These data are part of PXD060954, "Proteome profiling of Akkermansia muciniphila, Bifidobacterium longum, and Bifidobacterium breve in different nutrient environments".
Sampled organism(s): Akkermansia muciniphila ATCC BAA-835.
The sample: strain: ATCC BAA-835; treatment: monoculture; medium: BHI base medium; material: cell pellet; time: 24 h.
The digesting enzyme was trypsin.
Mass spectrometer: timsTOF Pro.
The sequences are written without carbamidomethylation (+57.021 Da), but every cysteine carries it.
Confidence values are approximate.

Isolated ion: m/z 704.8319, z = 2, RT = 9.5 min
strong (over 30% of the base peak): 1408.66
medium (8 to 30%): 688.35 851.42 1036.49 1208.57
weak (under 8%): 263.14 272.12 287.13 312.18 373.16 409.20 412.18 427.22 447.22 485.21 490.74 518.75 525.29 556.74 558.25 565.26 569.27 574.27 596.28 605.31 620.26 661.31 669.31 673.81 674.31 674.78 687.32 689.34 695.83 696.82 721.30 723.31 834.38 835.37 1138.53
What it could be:
#1 AEATGQYYVNHR (very strong, 99%)
Chemical formula: C61H89N19O20 | Precursor mass error: -2.8 ppm | Explained intensity: 78% | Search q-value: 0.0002 | Protein match: Small ribosomal subunit protein uS2 (rpsB, B2UPX6) | Residues: 84-95 | Measured neutral mass: 1407.649 Da | Stretches of unproven order: G5-Q6, V9-N10, H11-R12
Annotation:
- y2, 312.18
- y4, 525.29
- y5, 688.35
- y6, 851.42
- y8, 1036.49
- y8²⁺, 518.75
- y9²⁺, 569.27
- y10, 1208.57
- y11²⁺, 669.31
- b3, 272.12
- b6, 558.25
- b7, 721.30
- y3-NH3, 409.20
- y6-NH3, 834.38
- y10-NH3²⁺, 596.28
- b5-H2O, 412.18
- precursor-H2O²⁺, 695.83
- precursor, 1408.66
- TGQ internal, 287.13